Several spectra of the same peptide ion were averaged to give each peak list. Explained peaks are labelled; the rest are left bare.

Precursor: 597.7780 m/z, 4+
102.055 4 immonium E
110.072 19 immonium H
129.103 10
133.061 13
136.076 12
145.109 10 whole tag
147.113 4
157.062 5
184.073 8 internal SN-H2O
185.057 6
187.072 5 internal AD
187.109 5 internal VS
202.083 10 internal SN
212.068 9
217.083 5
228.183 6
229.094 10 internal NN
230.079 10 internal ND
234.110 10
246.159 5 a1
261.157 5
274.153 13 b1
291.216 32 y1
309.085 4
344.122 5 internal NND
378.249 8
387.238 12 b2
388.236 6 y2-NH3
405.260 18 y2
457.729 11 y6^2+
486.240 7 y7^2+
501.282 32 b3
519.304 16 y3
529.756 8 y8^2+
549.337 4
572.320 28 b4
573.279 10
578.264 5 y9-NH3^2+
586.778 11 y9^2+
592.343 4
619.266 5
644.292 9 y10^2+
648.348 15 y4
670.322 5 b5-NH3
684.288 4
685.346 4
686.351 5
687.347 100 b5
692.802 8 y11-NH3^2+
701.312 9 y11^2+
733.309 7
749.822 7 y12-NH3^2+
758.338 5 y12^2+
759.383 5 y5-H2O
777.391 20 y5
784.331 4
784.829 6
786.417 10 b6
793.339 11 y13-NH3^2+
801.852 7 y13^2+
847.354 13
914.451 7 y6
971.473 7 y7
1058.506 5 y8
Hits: {"(+144.10)-ELNADVSNNDNSGHEENNK(+144.10)": "99%"}
Molecular formula: C89[13C]6H150N30[15N]2O40 | Share of listed intensity explained: 76% | Backbone bonds with an ion: 18 of 18 | Protein match: Subtilisin-like protease 2 (SUB2, Q8IHZ5) | Protein's organism: Plasmodium falciparum

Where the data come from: Species: Plasmodium falciparum. Fragmented using HCD.